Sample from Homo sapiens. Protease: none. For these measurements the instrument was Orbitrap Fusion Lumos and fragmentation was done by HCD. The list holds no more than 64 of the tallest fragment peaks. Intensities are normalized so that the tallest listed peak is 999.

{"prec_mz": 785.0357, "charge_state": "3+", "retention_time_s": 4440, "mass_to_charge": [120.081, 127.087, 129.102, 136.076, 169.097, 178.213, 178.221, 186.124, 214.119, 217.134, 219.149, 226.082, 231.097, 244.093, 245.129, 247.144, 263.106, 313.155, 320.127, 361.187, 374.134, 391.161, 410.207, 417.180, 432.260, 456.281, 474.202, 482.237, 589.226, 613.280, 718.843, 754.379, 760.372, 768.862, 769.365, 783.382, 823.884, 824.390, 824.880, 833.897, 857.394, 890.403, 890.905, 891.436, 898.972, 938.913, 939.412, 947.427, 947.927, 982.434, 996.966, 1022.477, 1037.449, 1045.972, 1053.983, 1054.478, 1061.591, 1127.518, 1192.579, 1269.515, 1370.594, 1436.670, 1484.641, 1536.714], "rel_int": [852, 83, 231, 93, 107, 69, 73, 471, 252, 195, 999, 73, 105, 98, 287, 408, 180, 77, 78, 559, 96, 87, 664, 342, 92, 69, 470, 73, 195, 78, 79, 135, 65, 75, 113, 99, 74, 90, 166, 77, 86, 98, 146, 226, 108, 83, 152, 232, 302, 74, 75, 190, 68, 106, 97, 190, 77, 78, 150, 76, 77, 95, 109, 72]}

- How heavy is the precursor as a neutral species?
  With 1.00728 as the proton mass, (m/z − 1.00728) × 3 = 2352.085 Da.

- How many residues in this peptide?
  A total of 20 residues.

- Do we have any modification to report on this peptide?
  No, there is none to report.

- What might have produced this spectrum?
  1) FVNVNDQTNEGIMHESKPFF | 99%

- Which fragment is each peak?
  120.08 → Imm-F
186.12 → internal VN-CO
214.12 → internal VN
217.13 → internal PF-CO
219.15 → a2+
244.09 → internal DQ
245.13 → internal PF
247.14 → b2+
313.16 → y2+
361.19 → b3+
410.21 → y3+
482.24 → internal HESK
754.38 → y6+
768.86 → y13++
769.37 → y13++ isotope
823.88 → y14-H2O++
824.39 → y14-H2O++ isotope
890.40 → y15++
890.91 → y15++ isotope
891.44 → y7+
938.91 → y16-NH3++
939.41 → y16-NH3++ isotope
947.43 → y16++
947.93 → y16++ isotope
996.97 → y17++
1022.48 → y8+
1053.98 → y18++
1054.48 → y18++ isotope
1192.58 → y10+
1536.71 → y13+

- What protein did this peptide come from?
  Carbamoyl-phosphate synthase [ammonia], mitochondrial (CPS1, P31327), residues 353 to 372.